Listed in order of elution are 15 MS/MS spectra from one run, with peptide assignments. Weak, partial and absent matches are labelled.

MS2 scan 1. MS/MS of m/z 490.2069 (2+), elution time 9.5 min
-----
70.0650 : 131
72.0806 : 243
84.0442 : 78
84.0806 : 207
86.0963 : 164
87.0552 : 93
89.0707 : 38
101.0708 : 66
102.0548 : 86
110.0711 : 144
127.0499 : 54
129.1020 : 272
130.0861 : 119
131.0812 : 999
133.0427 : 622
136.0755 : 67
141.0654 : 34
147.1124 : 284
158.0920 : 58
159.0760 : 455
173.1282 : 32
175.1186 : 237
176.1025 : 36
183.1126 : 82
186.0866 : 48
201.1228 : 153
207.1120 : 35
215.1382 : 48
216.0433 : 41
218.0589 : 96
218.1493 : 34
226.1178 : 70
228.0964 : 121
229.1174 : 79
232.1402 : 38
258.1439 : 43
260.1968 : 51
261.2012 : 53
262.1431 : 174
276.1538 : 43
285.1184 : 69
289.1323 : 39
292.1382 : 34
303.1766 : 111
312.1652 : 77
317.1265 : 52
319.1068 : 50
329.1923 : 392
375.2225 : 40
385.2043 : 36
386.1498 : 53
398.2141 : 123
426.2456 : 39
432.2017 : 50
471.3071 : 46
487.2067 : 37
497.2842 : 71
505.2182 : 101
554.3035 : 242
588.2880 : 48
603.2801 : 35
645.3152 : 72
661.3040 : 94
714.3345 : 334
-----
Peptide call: no confident match

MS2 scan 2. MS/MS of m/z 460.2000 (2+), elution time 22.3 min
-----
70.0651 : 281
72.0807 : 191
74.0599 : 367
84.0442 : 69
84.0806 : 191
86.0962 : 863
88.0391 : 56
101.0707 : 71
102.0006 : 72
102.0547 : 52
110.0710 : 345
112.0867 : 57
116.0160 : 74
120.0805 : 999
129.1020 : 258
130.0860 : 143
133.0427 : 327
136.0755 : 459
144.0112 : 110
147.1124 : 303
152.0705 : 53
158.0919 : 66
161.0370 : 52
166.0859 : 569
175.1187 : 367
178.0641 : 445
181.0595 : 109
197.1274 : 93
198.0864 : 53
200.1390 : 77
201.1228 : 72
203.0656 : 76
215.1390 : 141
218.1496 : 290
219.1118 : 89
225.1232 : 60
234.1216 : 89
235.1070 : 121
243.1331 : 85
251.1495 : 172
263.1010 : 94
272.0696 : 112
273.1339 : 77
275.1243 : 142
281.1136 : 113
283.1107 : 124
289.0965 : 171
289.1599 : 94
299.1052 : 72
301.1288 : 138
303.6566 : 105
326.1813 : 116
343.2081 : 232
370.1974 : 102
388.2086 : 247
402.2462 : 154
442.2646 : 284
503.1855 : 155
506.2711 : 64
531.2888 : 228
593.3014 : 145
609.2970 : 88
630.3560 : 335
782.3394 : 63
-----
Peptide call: unassigned

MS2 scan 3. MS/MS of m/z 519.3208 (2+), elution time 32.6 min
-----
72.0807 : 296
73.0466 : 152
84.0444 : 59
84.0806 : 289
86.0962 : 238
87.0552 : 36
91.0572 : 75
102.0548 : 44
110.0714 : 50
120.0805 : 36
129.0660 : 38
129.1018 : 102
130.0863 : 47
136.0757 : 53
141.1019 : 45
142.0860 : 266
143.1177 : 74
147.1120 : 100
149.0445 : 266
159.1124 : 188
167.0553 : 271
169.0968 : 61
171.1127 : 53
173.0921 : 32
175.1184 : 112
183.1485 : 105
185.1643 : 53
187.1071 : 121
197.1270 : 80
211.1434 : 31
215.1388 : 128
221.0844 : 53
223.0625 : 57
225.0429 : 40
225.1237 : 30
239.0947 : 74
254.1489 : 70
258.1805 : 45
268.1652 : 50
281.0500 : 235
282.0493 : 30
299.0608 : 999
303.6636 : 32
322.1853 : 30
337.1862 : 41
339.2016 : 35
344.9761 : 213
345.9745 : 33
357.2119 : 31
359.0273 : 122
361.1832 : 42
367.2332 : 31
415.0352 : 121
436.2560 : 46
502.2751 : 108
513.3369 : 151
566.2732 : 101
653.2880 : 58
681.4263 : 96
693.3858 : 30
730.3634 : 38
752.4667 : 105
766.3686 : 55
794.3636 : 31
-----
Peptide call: K(+58.01)VAPAPAVVK - likely
Peak labels: 72.08 (imm(V)), 84.08 (imm(K-NH3)), 129.10 (y1-H2O), 130.09 (y1-NH3), 147.11 (y1), 159.11 (a1), 254.15 (b5-H2O^2+), 258.18 (a2), 268.17 (b2-H2O), 339.20 (b3-H2O), 357.21 (b3), 436.26 (b4-H2O), 513.34 (y5), 681.43 (y7), 693.39 (b7), 752.47 (y8)

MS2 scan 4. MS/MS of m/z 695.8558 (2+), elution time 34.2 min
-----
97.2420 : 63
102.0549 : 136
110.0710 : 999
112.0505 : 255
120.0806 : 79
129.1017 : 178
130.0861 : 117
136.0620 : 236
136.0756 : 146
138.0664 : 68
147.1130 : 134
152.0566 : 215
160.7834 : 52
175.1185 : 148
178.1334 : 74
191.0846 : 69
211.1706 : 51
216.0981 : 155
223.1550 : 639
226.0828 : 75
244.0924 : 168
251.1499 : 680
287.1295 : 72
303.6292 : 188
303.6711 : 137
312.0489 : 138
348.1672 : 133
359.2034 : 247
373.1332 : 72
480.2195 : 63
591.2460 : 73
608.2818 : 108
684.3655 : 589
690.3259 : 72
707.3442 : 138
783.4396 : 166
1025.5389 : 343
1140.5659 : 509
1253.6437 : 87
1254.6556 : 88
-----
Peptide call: HLDNQVPVESPR - confident
Peak labels: 102.05 (imm(E)), 110.07 (imm(H)), 175.12 (y1), 223.16 (a2), 251.15 (b2), 348.17 (b3-H2O), 359.20 (y3), 480.22 (b4), 591.25 (b5-NH3), 608.28 (b5), 684.37 (y6), 690.33 (b6-NH3), 707.34 (b6), 783.44 (y7), 1025.54 (y9), 1140.57 (y10), 1253.64 (y11), 1254.66 (y11 isotope)

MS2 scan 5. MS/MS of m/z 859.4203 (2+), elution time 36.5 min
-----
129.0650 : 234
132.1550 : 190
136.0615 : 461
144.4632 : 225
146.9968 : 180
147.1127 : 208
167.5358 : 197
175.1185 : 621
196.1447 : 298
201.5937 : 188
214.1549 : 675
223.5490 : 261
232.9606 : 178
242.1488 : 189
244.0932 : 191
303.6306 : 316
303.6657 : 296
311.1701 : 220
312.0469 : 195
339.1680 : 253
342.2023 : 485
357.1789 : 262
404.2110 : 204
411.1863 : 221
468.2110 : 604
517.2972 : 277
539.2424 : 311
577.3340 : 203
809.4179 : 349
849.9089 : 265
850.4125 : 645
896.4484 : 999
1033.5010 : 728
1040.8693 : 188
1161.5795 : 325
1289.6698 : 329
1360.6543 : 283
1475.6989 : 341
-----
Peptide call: QLDAGAQHSTMTSTLR selected as M+1 - confident
Peak labels: 129.07 (int(AG)), 175.12 (y1), 214.15 (a2), 242.15 (b2), 244.09 (int(DAG)), 339.17 (b3-H2O), 357.18 (b3), 411.19 (b4-NH3), 468.21 (b5-NH3), 539.24 (b6-NH3), 577.33 (y5), 809.42 (y7), 849.91 (precursor-H2O^2+), 850.41 (precursor-NH3^2+), 896.45 (y8), 1033.50 (y9), 1161.58 (y10), 1360.65 (y13), 1475.70 (y14)

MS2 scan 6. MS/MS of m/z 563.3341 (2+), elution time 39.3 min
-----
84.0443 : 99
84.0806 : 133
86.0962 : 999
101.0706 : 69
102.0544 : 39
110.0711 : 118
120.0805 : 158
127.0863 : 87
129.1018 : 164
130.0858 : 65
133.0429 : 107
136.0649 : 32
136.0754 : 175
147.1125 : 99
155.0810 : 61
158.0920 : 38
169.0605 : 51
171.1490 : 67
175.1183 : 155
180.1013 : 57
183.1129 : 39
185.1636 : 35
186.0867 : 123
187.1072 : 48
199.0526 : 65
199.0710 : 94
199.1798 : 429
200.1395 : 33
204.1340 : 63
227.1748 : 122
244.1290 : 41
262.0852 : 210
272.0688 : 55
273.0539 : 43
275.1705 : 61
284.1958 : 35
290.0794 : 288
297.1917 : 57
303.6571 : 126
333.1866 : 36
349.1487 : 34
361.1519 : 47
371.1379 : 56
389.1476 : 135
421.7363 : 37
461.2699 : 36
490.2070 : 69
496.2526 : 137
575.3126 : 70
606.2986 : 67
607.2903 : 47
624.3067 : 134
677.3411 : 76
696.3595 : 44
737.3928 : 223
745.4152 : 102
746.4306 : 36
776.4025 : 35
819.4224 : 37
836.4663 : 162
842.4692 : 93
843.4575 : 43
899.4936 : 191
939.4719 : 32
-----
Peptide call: ILGPGLNK(+58.01)AGK - likely
Peak labels: 84.08 (imm(K-NH3)), 86.10 (imm(L/I)), 129.10 (y1-H2O), 130.09 (y1-NH3), 147.11 (y1), 187.11 (y2-NH3), 199.18 (a2), 204.13 (y2), 227.17 (b2), 275.17 (y3), 284.20 (b3), 421.74 (y8^2+), 461.27 (y4), 575.31 (y5), 745.42 (y7), 842.47 (y8), 899.49 (y9)

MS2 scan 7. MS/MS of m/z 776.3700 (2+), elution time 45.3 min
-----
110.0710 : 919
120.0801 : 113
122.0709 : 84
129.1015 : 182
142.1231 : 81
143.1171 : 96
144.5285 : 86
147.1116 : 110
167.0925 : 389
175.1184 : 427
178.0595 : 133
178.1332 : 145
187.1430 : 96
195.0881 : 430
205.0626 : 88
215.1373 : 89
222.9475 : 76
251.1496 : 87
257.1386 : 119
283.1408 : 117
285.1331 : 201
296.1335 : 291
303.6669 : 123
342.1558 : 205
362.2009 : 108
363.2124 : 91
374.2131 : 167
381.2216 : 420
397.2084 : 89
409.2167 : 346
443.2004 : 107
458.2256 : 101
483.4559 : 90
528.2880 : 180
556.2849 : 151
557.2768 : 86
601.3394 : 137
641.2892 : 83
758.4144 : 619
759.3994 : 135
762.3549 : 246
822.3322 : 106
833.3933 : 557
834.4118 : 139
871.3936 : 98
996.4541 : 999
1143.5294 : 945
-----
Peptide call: ITGHFYAC(+57.02)Q(+0.98)VAQR - probable; else ITGHFYAC(+57.02)QVAQ(+0.98)R - unlikely
The doubt is over which residue is modified.
Peak labels (top candidate): 110.07 (imm(H)), 120.08 (imm(F)), 167.09 (int(GH-CO)), 175.12 (y1), 187.14 (a2), 195.09 (int(GH)), 215.14 (b2), 257.14 (int(HF-CO)), 285.13 (int(HF)), 296.13 (int(TGH)), 342.16 (int(GHF)), 374.21 (y3), 381.22 (a4), 409.22 (b4), 443.20 (int(TGHF)), 528.29 (a5), 556.28 (b5), 762.35 (y6), 833.39 (y7), 996.45 (y8), 1143.53 (y9)

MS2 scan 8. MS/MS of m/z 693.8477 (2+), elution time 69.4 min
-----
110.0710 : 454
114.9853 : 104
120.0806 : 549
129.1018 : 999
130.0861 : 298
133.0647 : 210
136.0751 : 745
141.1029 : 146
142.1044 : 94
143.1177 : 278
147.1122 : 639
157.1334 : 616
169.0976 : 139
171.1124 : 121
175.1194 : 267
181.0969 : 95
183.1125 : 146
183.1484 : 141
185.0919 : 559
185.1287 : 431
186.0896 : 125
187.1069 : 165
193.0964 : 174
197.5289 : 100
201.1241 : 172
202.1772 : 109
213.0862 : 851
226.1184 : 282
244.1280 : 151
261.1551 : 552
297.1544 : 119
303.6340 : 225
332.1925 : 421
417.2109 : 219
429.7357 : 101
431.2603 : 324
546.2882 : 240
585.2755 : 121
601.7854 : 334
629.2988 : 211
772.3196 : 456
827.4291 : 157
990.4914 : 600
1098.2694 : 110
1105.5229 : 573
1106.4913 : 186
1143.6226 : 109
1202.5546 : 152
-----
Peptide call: LAPDYD(-18.01)ALDVANK - probable
Peak labels: 129.10 (y1-H2O), 130.09 (y1-NH3), 136.08 (imm(Y)), 141.10 (int(AP-CO)), 143.12 (int(VA-CO)), 147.11 (y1), 157.13 (a2), 169.10 (int(AP)), 171.11 (int(VA)), 185.09 (int(PD-CO)), 185.13 (b2), 213.09 (int(PD)), 244.13 (y2-NH3), 261.16 (y2), 332.19 (y3), 431.26 (y4), 546.29 (y5), 601.79 (y11^2+), 827.43 (y8), 990.49 (y9), 1105.52 (y10), 1202.55 (y11)

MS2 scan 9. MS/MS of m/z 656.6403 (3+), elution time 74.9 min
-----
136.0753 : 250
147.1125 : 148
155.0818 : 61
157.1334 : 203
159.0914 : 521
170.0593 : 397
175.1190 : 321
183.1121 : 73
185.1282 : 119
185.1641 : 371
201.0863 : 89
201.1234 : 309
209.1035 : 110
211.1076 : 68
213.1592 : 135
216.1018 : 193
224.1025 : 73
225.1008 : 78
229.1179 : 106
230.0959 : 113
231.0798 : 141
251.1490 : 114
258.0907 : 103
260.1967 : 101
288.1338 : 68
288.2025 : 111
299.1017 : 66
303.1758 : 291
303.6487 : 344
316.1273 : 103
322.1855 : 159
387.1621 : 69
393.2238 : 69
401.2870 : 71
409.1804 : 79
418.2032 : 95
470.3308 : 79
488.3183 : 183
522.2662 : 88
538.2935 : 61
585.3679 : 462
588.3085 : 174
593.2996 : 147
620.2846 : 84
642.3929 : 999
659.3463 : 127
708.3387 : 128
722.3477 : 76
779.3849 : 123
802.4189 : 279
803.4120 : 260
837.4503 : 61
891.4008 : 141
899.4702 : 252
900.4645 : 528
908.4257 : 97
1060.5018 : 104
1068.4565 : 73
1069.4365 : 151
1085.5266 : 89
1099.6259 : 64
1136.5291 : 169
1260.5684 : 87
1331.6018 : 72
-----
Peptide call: no confident match

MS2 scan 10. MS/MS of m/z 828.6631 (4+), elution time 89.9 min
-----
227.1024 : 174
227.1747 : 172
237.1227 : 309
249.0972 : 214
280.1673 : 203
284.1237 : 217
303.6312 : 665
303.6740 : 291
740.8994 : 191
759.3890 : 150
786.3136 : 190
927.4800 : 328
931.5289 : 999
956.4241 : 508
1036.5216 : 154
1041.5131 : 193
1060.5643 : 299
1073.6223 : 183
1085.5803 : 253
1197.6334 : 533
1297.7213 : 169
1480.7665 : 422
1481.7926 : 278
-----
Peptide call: VAC(+57.02)GSSHSVAWTTVDVATPSVHEPVLFQTAR selected as M+2 - possible
Peak labels: 227.10 (int(EP)), 740.90 (y13^2+), 786.31 (b8), 931.53 (y8), 956.42 (b10), 1060.56 (y9), 1197.63 (y10), 1480.77 (y13)

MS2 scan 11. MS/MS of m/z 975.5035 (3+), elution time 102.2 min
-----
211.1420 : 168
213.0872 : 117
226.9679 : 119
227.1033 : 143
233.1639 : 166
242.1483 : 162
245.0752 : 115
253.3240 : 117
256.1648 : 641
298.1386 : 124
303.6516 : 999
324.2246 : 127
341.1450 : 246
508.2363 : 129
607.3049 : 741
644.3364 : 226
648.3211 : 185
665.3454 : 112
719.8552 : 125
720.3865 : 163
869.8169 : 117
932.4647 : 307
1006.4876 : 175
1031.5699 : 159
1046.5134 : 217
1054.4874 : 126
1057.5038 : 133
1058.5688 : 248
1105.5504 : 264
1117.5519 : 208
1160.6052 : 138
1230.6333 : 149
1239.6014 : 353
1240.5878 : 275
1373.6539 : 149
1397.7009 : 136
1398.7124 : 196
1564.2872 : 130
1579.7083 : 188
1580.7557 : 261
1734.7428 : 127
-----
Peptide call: VSDFGGRSLSVLSSSTIIANPDIPEAYK selected as M+1 - probable
Peak labels: 298.14 (int(PEA)), 607.30 (y5), 644.34 (b13-H2O^2+), 720.39 (y6), 932.46 (y8), 1006.49 (b10), 1046.51 (y9), 1105.55 (b11), 1117.55 (y10), 1230.63 (y11), 1580.76 (b16)

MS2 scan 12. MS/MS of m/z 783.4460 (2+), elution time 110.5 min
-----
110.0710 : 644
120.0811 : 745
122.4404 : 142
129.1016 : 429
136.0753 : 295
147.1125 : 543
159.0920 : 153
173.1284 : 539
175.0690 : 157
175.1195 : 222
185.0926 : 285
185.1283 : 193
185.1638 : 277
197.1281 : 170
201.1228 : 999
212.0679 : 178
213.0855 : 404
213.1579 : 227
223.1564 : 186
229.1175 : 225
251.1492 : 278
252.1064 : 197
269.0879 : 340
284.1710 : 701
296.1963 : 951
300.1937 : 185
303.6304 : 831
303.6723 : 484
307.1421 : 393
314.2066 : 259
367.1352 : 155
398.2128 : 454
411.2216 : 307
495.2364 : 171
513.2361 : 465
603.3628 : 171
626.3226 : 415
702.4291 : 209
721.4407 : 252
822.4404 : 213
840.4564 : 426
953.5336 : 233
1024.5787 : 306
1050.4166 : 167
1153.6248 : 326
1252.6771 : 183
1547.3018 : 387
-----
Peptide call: ISIVEALTLLN(+0.98)NHK - probable; else ISIVEALTLLNN(+0.98)HK - unlikely
The doubt is over which residue is modified.
Peak labels (top candidate): 110.07 (imm(H)), 129.10 (y1-H2O), 147.11 (y1), 173.13 (a2), 185.13 (int(AL)), 185.16 (int(IV-CO)), 201.12 (b2), 213.16 (int(IV)), 229.12 (int(VE)), 252.11 (int(NH)), 284.17 (y2), 296.20 (b3-H2O), 300.19 (int(SIV)), 314.21 (b3), 367.14 (int(N(+0.98)NH)), 398.21 (y3), 513.24 (y4), 626.32 (y5), 822.44 (y7-H2O), 840.46 (y7), 953.53 (y8), 1024.58 (y9), 1153.62 (y10), 1252.68 (y11)

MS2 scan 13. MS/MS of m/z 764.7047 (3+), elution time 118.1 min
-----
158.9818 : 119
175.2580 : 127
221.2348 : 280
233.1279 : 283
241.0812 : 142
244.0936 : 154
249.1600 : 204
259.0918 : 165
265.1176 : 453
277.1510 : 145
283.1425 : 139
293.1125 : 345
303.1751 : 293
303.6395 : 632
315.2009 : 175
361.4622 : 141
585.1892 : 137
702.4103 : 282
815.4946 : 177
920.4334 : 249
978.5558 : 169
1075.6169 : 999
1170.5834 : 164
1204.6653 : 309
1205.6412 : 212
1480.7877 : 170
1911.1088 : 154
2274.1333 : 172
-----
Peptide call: YEEENFYLEPYLK(+58.01)EVIR - unlikely
Peak labels: 241.08 (int(EE-H2O)), 244.09 (int(EN)), 249.16 (int(YL-CO)), 259.09 (int(EE)), 265.12 (a2), 277.15 (int(YL)), 293.11 (b2), 702.41 (y5), 815.49 (y6), 978.56 (y7), 1075.62 (y8), 1204.67 (y9), 1480.79 (y11)

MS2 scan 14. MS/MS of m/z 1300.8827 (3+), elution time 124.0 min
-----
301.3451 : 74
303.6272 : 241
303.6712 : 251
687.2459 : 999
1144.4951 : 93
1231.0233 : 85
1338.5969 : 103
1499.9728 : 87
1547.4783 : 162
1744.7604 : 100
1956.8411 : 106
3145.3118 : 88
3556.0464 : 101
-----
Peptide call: FWHDSEEVLGHFPYPDPSQ(+0.98)WTDEELGIPPDDED selected as M+1 - unlikely; else FWHDSEEVLGHFPYPDPSQWTDEELGIPPDDED selected as M+2 - unlikely
The extra dalton could be deamidation or an isotope peak.
Peak labels (top candidate): 687.25 (y6), 1744.76 (b14), 1956.84 (b16)

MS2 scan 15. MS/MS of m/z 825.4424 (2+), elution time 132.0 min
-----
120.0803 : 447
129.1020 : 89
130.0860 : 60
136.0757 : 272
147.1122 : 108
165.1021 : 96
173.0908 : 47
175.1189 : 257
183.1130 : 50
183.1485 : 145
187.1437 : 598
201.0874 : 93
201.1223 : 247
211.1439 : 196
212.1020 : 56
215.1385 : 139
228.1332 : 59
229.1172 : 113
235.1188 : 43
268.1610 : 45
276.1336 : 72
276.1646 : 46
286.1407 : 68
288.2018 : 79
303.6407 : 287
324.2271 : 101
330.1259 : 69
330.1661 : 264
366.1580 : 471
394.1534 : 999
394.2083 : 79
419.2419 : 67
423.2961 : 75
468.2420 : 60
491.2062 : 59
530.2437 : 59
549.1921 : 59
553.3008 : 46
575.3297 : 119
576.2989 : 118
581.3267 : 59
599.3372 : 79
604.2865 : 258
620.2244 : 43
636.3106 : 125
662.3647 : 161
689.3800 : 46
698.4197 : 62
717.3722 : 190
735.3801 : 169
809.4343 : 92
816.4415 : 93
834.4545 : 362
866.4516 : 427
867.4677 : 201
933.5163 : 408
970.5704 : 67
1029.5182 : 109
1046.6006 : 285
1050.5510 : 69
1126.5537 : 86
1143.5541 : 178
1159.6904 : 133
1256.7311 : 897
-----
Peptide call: C(+39.99)LHPLLVVVSC(+57.02)LTR - likely
Peak labels: 175.12 (y1), 183.15 (int(PL-CO)), 187.14 (int(LT-CO)), 211.14 (int(PL)), 215.14 (int(LT)), 235.12 (int(HP)), 276.16 (y2), 324.23 (int(PLL)), 366.16 (a3), 394.15 (b3), 423.30 (int(PLLV)), 491.21 (b4), 576.30 (a5), 604.29 (b5), 636.31 (y5), 689.38 (a6), 717.37 (b6), 735.38 (y6), 816.44 (b7), 834.45 (y7), 933.52 (y8), 1046.60 (y9), 1159.69 (y10), 1256.73 (y11)

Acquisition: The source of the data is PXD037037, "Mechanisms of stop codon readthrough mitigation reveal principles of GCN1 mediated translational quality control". The study covers Caenorhabditis elegans and Homo sapiens. Proteolysis: trypsin. For these measurements the instrument was Q Exactive HF and fragmentation was done by HCD.